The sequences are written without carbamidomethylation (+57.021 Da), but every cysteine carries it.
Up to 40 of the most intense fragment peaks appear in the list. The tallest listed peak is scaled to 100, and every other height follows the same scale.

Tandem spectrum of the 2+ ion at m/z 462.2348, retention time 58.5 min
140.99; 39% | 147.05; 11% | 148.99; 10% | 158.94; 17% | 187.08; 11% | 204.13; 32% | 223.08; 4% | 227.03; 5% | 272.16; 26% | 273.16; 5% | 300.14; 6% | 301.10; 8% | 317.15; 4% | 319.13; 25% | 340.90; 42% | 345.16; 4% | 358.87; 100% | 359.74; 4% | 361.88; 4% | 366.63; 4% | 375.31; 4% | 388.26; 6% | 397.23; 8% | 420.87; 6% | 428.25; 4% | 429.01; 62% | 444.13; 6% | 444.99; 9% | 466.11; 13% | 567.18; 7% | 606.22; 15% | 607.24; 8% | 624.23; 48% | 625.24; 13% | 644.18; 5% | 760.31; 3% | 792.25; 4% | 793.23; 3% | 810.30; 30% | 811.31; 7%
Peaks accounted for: 147.05 -> y1 +K, 204.13 -> y2 +G, 319.13 -> y3 +D, 466.11 -> y4 +F, 567.18 -> y5 +T, 624.23 -> y6 +G, 810.30 -> y7 +W, 300.14 -> b2 +IW, 187.08 -> y2-NH3, 301.10 -> y3-H2O, 606.22 -> y6-H2O, 792.25 -> y7-H2O, 760.31 -> b7-NH3, 272.16 -> a2, 158.94 -> W immonium, 625.24 -> y6 13C, 811.31 -> y7 13C
Rank 1: IWGTFDGK - 99%
Formula: C44H62N10O12; Theoretical neutral mass: 922.4549 Da; Precursor mass error: +0.2 ppm; Matched intensity: 45%; Bond coverage: 7 of 7; From protein: Aspartate-semialdehyde dehydrogenase (asd, D6GSA1); Position in protein: 220-227; Taxon: Filifactor alocis; Neutral mass: 922.455 Da; Order taken from the database: none

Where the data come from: The origin of the sample is Filifactor alocis. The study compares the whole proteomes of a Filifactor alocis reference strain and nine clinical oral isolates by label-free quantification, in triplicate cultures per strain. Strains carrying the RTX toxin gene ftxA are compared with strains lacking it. The sample: material: cells; medium: fastidious anaerobe agar; time: 3 days; extract: tryptic digest (PreOmics iST). Enzyme used for proteolysis: trypsin. Mass spectrometer Orbitrap Fusion, fragmentation HCD. Fragment m/z values are accurate only to about 0.5.